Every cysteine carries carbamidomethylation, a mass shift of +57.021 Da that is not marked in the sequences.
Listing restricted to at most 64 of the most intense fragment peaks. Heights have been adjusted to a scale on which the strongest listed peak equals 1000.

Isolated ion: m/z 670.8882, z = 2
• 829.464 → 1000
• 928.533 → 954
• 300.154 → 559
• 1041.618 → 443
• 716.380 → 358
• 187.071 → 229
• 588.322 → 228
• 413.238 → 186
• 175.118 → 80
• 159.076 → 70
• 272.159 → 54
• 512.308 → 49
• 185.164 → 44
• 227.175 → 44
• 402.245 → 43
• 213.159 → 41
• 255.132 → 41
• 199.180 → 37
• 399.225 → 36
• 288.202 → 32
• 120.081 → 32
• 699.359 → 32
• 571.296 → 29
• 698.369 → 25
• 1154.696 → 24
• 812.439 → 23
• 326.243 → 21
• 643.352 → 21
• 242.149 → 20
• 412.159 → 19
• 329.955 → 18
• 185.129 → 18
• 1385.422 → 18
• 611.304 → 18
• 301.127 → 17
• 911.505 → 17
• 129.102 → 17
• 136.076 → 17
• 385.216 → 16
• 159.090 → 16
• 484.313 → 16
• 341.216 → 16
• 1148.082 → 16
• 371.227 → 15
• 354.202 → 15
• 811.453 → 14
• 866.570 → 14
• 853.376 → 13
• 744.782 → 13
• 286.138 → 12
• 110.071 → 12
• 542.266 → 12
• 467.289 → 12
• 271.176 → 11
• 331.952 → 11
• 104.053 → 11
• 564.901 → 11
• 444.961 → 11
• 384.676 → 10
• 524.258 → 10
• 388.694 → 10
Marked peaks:
159.076: a(2)
159.090: immonium W
175.118: y(1)
185.129: internal AL
185.164: internal LV-28
187.071: b(2)
199.180: internal LL-28
213.159: internal LV
227.175: internal LL
242.149: internal IQ
271.176: y(2)-17
272.159: a(3)
288.202: y(2)
300.154: b(3)
301.127: internal WN
326.243: internal LLV
341.216: internal VIQ
385.216: y(3)-17
402.245: y(3)
413.238: b(4)
484.313: a(5)
512.308: b(5)
571.296: y(4)-17
588.322: y(4)
699.359: y(5)-17
716.380: y(5)
812.439: y(6)-17
829.464: y(6)
911.505: y(7)-17
928.533: y(7)
1041.618: y(8)
1154.696: y(9)
Putative IDs: {"DALLVIQWNIR": 0.99}
Elemental formula: C62H101N17O16; Matched intensity: 91%; Bond coverage: 9 of 10; Protein match: Myosin-6 (Myh6, Q02566); Location: 811-821; Neutral mass: 1339.762 Da; Order not shown by the fragments: D1-A2

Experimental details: This sample is of Mus musculus origin. The sample: material: heart. Proteins were digested with trypsin. Instrument of acquisition: Q Exactive.